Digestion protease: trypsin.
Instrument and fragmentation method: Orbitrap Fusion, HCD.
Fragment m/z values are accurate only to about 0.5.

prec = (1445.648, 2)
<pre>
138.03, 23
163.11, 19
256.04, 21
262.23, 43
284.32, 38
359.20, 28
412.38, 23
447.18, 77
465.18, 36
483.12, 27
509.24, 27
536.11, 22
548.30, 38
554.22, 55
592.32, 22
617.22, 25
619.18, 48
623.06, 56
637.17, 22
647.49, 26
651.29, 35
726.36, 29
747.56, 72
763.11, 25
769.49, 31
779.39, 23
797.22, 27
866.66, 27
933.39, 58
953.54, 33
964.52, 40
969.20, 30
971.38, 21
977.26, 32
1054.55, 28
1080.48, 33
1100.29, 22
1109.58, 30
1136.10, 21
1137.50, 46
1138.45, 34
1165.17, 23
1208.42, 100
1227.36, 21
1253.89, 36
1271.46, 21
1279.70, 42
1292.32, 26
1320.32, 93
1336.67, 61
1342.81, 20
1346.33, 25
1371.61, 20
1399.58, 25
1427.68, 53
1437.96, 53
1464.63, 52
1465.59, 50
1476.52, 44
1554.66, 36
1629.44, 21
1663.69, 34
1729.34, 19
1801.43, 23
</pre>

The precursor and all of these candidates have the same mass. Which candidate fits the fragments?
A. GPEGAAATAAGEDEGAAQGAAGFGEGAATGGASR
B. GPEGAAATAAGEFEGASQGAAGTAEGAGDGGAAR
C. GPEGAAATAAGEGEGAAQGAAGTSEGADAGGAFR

GPEGAAATAAGEDEGAAQGAAGFGEGAATGGASR, option A. Matching the b and y ions to the spectrum gives 21 for A, 7 for B and 7 for C.

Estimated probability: 0.99
Interpreted peaks: 138.03 is b2-NH3, 256.04 is a3, 262.23 is y2, 447.18 is y5, 465.18 is b6-H2O, 483.12 is b6, 536.11 is b7-H2O, 548.30 is y6, 554.22 is b7, 619.18 is y7, 637.17 is b8-H2O, 726.36 is b9, 779.39 is b10-H2O, 797.22 is b10, 933.39 is y11, 1080.48 is y12, 1137.50 is y13, 1138.45 is y13 iso1, 1208.42 is y14, 1227.36 is b14, 1279.70 is y15, 1336.67 is y16, 1464.63 is y17, 1465.59 is y17 iso1, 1554.66 is b18, 1663.69 is y20